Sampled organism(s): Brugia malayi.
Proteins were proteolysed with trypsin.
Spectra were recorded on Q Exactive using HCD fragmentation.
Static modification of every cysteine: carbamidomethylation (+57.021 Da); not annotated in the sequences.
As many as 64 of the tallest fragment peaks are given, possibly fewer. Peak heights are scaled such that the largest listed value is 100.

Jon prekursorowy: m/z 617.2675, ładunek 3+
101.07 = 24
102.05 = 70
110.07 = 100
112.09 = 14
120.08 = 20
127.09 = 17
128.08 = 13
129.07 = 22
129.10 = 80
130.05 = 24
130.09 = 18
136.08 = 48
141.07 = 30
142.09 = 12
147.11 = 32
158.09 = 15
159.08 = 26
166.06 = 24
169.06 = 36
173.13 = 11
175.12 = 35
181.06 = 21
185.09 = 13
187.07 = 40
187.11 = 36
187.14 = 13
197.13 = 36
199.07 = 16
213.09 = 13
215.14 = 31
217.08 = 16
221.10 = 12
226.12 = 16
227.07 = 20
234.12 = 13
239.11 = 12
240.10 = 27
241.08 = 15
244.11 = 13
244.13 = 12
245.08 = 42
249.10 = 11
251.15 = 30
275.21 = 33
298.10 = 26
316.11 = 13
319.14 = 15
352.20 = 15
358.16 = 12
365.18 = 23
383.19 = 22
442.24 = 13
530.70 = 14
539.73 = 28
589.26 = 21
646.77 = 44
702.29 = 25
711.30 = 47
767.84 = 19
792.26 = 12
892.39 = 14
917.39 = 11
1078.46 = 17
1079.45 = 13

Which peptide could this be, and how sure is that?
#1 EGEIEDVGEDEEEDKK - 0.99

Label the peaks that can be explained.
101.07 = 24 [unassigned]
102.05 = 70 [a1]
110.07 = 100 [unassigned]
112.09 = 14 [unassigned]
120.08 = 20 [unassigned]
127.09 = 17 [unassigned]
128.08 = 13 [unassigned]
129.07 = 22 [unassigned]
129.10 = 80 [y1-H2O]
130.05 = 24 [unassigned]
130.09 = 18 [y1-NH3]
136.08 = 48 [unassigned]
141.07 = 30 [unassigned]
142.09 = 12 [unassigned]
147.11 = 32 [y1]
158.09 = 15 [unassigned]
159.08 = 26 [a2]
166.06 = 24 [unassigned]
169.06 = 36 [b2-H2O]
173.13 = 11 [unassigned]
175.12 = 35 [unassigned]
181.06 = 21 [unassigned]
185.09 = 13 [unassigned]
187.07 = 40 [b2]
187.11 = 36 [y3-NH3^2]
187.14 = 13 [unassigned]
197.13 = 36 [unassigned]
199.07 = 16 [unassigned]
213.09 = 13 [unassigned]
215.14 = 31 [unassigned]
217.08 = 16 [unassigned]
221.10 = 12 [unassigned]
226.12 = 16 [unassigned]
227.07 = 20 [unassigned]
234.12 = 13 [unassigned]
239.11 = 12 [unassigned]
240.10 = 27 [unassigned]
241.08 = 15 [unassigned]
244.11 = 13 [unassigned]
244.13 = 12 [unassigned]
245.08 = 42 [unassigned]
249.10 = 11 [unassigned]
251.15 = 30 [unassigned]
275.21 = 33 [y2]
298.10 = 26 [b3-H2O]
316.11 = 13 [b3]
319.14 = 15 [unassigned]
352.20 = 15 [unassigned]
358.16 = 12 [int IED]
365.18 = 23 [unassigned]
383.19 = 22 [unassigned]
442.24 = 13 [unassigned]
530.70 = 14 [unassigned]
539.73 = 28 [y9^2]
589.26 = 21 [y10^2]
646.77 = 44 [y11^2]
702.29 = 25 [y12-H2O^2]
711.30 = 47 [y12^2]
767.84 = 19 [y13^2]
792.26 = 12 [unassigned]
892.39 = 14 [y7]
917.39 = 11 [unassigned]
1078.46 = 17 [unassigned]
1079.45 = 13 [unassigned]